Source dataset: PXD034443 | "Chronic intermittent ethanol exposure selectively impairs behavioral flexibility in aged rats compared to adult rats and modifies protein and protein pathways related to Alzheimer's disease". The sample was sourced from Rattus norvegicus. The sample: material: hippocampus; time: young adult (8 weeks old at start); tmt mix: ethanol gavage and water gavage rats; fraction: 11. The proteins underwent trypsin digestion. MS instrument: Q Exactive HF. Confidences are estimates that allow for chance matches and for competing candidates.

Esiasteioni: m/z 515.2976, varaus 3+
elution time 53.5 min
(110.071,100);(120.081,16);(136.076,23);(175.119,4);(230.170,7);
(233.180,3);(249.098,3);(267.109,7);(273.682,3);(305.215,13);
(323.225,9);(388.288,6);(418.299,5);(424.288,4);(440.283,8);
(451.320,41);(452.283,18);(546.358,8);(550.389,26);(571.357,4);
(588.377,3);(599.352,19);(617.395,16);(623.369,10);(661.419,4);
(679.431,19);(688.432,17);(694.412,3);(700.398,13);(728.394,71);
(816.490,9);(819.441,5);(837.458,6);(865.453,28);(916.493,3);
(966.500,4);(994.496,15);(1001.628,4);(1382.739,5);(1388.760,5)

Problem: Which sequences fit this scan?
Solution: {"(tmtpro)-FFEHEVK(tmtpro)": 0.99}

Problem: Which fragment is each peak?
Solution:
110.071 → imm H
120.081 → imm F
249.098 → int. EH-H2O
267.109 → int. EH
305.215 → tag ion
424.288 → a1
451.320 → y1
452.283 → b1
550.389 → y2
571.357 → a2
599.352 → b2
661.419 → y3-H2O
679.431 → y3
700.398 → a3
728.394 → b3
816.490 → y4
837.458 → a4
865.453 → b4
966.500 → a5
994.496 → b5